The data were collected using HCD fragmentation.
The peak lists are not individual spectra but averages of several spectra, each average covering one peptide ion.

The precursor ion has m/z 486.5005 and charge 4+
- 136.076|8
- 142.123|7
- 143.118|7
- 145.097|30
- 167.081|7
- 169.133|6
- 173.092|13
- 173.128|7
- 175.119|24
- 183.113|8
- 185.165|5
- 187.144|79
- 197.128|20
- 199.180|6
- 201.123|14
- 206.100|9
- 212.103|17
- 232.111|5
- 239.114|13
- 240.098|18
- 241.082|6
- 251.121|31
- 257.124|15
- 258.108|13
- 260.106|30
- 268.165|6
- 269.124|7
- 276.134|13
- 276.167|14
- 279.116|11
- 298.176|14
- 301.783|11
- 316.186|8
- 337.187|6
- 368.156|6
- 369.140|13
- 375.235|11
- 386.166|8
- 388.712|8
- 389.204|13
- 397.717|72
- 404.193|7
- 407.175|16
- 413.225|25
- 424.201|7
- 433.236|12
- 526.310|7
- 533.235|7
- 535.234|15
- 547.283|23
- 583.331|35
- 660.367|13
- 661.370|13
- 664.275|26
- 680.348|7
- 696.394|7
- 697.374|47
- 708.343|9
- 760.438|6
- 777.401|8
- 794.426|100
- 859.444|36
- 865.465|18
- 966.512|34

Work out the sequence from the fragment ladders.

The precursor ion (m/z 486.5005, charge 4+) has a neutral mass of 1941.973 Da.

y series read C-terminus first; origin at water plus a proton (19.018):
y1 175.119: +156.101 = R
y2 276.167: +101.048 = T
y3 413.225: +137.058 = H
y4 526.310: +113.085 = L/I
y5 583.331: +57.021 = G
y6 697.374: +114.043 = N
y7 794.426: +97.052 = P
y8 865.465: +71.039 = A
y9 966.512: +101.047 = T
What remains between the final y ion and the whole peptide (MH+)? 976.47 = a gap of unknown composition

Reading from the N-terminal end, the b series starts at a proton (1.007):
b2 279.116: +278.109 = a gap that could be D + Y, or F + M
b3 407.175: +128.059 = Q
b4 535.234: +128.059 = Q
b5 664.275: +129.041 = E

Across the two ladders, b 664.275 to the complement of y 966.512: 313.20 = a gap of unknown composition

Result: [gap 278.109]QQE[gap 313.20]TAPNGLHTR, incomplete where a mass is shown. Read L as L or I.

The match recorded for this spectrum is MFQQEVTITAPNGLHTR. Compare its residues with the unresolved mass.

MF weighs 278.109, for the gap of 278.109.
VTI weighs 313.200, for the gap of 313.20.
Peptide mass: 1941.973 Da (calculated).

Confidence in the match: 99%
Marked peaks: int TA-CO at 145.097 | int TA at 173.092 | int VT-CO at 173.128 | y1 at 175.119 | int VT-H2O at 183.113 | int VT at 201.123 | int PN at 212.103 | int HT at 239.114 | int QE-H2O at 240.098 | a2 at 251.121 | int QQ at 257.124 | int QE at 258.108 | int PNG at 269.124 | int FQ at 276.134 | y2 at 276.167 | b2 at 279.116 | int TIT-H2O at 298.176 | int TIT at 316.186 | int QQE-H2O at 368.156 | int QQE at 386.166 | y7-H2O++ at 388.712 | y7-NH3++ at 389.204 | y7++ at 397.717 | int FQQ at 404.193 | b3 at 407.175 | y3 at 413.225 | y8++ at 433.236 | y4 at 526.310 | int FQQE at 533.235 | b4 at 535.234 | y5 at 583.331 | b5 at 664.275 | y6-NH3 at 680.348 | y6 at 697.374 | y7-NH3 at 777.401 | y7 at 794.426 | y8 at 865.465 | y9 at 966.512